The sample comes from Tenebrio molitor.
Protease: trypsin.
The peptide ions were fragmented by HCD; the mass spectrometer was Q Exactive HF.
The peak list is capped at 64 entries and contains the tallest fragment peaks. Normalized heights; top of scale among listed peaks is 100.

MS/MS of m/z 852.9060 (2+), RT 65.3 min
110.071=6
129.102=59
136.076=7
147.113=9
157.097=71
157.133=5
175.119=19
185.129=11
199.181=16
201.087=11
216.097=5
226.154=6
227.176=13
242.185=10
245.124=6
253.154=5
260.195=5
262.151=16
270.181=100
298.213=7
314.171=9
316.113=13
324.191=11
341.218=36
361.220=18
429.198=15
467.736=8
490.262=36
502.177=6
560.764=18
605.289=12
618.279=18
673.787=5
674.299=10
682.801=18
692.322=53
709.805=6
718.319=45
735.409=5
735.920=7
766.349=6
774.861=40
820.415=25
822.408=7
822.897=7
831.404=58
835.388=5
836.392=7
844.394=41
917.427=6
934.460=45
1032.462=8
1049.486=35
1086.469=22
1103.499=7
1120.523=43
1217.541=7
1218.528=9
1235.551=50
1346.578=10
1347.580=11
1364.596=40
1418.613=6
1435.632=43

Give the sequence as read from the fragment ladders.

Precursor (2+) at m/z 852.9060: neutral mass 1703.797 Da.

y ladder, read from the C-terminal end, beginning with water plus a proton (19.018):
y1 175.119: +156.101 = R
y2 262.151: +87.032 = S
y3 361.220: +99.069 = V
y4 490.262: +129.042 = E
y5 605.289: +115.027 = D
y6 692.322: +87.033 = S
y7 820.415: +128.093 = K
y8 934.460: +114.045 = N
y9 1049.486: +115.026 = D
y10 1120.523: +71.037 = A
y11 1235.551: +115.028 = D
y12 1364.596: +129.045 = E
y13 1435.632: +71.036 = A
Last y ion to MH+: 269.17 = perhaps L/I + R (order unknown)

From the N-terminus, the b series, with one proton (1.007) as its origin:
b? 157.097: +156.090 = perhaps R, or G + V (order unknown)
b? 270.181: +113.084 = L/I
b? 341.218: +71.037 = A

From these steps alone: [gap 156.090]LAEDADNKSDEVSR. Leu and Ile weigh the same, so both are written L.

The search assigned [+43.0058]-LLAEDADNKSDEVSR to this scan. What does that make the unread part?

The gap of 156.090 is [+43.0058]-L, calculated 156.090.
Whole peptide: calculated 1703.796 Da, measured 1703.797.

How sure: 90%
Peak labels: a1 (129.102), b1 (157.097), internal-LA-CO (157.133), y1 (175.119), internal-LA (185.129), internal-AE (201.087), a2 (242.185), y2-NH3 (245.124), y2 (262.151), b2 (270.181), internal-LAE (314.171), internal-AED (316.113), b3 (341.218), y3 (361.220), internal-LAED (429.198), y8²⁺ (467.736), y4 (490.262), y10²⁺ (560.764), y5 (605.289), y11²⁺ (618.279), y12²⁺ (682.801), y6 (692.322), y13-NH3²⁺ (709.805), y13²⁺ (718.319), y14-NH3²⁺ (766.349), y14²⁺ (774.861), y7 (820.415), precursor-NH3²⁺ (844.394), y8-NH3 (917.427), y8 (934.460), y9-NH3 (1032.462), y9 (1049.486), y10-NH3 (1103.499), y10 (1120.523), y11-H2O (1217.541), y11-NH3 (1218.528), y11 (1235.551), y12-H2O (1346.578), y12-H2O+i (1347.580), y12 (1364.596), y13-NH3 (1418.613), y13 (1435.632)